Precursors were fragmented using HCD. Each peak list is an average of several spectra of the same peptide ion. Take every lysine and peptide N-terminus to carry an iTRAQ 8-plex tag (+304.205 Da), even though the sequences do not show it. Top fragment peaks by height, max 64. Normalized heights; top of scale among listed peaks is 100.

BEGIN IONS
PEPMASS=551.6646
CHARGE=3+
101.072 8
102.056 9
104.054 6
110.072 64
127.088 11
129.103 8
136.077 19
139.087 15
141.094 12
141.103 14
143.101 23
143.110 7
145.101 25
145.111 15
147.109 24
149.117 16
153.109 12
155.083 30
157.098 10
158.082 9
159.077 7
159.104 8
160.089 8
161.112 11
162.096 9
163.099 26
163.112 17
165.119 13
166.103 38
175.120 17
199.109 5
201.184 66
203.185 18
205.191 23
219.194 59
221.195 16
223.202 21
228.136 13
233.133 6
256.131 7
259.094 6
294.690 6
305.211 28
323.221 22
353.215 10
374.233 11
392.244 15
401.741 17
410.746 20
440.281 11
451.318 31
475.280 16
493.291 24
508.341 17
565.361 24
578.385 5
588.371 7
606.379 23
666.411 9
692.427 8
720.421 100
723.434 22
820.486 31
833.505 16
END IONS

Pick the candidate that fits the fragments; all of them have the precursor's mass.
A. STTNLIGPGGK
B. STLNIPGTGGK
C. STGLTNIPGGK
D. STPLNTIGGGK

B: STLNIPGTGGK.

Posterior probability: 0.99
What each peak is: 256.131 -> int(PGT), 305.211 -> tag ion, 353.215 -> y5-H2O^2+, 392.244 -> b1, 401.741 -> y6-H2O^2+, 410.746 -> y6^2+, 451.318 -> y1, 475.280 -> b2-H2O, 493.291 -> b2, 508.341 -> y2, 565.361 -> y3, 578.385 -> a3, 588.371 -> b3-H2O, 606.379 -> b3, 666.411 -> y4, 692.427 -> a4, 720.421 -> b4, 723.434 -> y5, 820.486 -> y6, 833.505 -> b5